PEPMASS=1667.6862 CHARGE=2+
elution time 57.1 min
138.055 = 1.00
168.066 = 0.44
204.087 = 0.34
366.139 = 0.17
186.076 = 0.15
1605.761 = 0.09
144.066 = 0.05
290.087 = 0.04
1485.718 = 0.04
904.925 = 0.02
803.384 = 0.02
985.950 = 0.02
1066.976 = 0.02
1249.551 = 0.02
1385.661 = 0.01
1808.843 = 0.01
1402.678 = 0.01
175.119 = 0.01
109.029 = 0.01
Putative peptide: no confident match
Neutral mass: 3333.358 Da

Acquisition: Source species: Bos taurus. The sample: material: serum. Digestion of the proteins employed trypsin. Acquired on Q Exactive.